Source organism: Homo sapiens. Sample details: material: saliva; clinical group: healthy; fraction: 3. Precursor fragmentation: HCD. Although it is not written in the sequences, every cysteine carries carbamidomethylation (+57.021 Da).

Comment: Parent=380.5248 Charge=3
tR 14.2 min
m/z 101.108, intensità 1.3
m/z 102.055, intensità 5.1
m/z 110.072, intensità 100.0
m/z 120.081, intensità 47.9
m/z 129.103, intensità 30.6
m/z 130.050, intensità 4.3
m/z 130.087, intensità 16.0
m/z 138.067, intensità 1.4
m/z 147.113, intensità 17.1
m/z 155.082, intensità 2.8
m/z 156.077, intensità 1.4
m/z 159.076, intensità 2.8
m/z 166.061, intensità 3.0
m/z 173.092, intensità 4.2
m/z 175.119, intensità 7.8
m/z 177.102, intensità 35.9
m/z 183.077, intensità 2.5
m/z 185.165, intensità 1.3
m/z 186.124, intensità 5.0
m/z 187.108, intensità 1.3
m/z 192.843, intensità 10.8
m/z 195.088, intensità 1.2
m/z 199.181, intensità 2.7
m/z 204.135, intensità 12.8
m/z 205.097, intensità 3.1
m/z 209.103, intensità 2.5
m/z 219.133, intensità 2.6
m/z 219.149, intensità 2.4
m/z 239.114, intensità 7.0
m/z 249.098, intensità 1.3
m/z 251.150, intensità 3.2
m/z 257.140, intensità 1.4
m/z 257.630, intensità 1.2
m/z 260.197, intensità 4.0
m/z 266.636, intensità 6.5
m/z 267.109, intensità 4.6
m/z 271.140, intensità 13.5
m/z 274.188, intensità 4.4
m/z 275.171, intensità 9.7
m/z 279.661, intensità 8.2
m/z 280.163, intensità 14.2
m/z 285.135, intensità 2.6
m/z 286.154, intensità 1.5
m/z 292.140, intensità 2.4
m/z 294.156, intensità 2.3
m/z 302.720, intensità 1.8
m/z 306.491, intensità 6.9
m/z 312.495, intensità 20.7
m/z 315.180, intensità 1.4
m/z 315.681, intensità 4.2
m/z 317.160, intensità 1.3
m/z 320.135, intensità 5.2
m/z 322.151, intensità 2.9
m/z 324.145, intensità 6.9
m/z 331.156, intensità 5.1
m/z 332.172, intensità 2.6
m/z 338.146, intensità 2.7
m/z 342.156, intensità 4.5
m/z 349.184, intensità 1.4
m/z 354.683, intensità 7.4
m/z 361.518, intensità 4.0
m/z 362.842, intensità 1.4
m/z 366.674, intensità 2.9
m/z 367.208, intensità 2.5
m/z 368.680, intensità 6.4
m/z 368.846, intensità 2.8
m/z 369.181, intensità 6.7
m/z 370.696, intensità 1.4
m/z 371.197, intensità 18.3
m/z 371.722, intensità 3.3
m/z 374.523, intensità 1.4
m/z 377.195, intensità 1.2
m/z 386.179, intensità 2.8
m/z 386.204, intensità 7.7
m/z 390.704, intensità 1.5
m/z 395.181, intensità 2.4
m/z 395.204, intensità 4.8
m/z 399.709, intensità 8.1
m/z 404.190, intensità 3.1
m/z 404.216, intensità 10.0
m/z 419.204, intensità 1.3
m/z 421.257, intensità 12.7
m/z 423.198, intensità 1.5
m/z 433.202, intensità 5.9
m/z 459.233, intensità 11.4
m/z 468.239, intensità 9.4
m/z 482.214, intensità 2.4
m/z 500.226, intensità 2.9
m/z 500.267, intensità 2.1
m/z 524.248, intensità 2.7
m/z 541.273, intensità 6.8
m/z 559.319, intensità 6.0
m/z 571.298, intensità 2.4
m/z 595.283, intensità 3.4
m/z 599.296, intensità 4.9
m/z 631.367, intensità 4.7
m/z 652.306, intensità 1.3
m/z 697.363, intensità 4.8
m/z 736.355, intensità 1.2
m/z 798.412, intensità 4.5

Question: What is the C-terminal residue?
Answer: Lysine (K).

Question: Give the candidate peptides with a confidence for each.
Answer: GFHTGVHQ(deam)AGK
Chance of being right: 0.99
Other contenders: none close

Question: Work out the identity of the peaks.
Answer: 147.113 is y1; 204.135 is y2; 275.171 is y3; 404.216 is y4; 541.273 is y5; 271.140 is y5 2+; 697.363 is y7; 349.184 is y7 2+; 798.412 is y8; 399.709 is y8 2+; 468.239 is y9 2+; 312.495 is y9 3+; 361.518 is y10 3+; 205.097 is b2; 342.156 is b3; 500.226 is b5; 599.296 is b6; 736.355 is b7; 368.680 is b7 2+; 433.202 is b8 2+; 129.103 is y1-H2O; 130.087 is y1-NH3; 186.124 is y2-H2O; 187.108 is y2-NH3; 386.204 is y4-H2O; 524.248 is y5-NH3; 390.704 is y8-H2O 2+; 459.233 is y9-H2O 2+; 324.145 is b3-H2O; 482.214 is b5-H2O; 177.102 is a2; 571.298 is a6; 374.523 is p-H2O 3+; 159.076 is int. TG; 239.114 is int. HT; 257.140 is int. FH-CO; 267.109 is int. HQ(deam); 285.135 is int. FH; 294.156 is int. GVH; 338.146 is int. HQ(deam)A; 386.179 is int. FHT; 395.204 is int. HTGV; 423.198 is int. GVHQ(deam); 101.108 is imm. K; 110.072 is imm. H; 120.081 is imm. F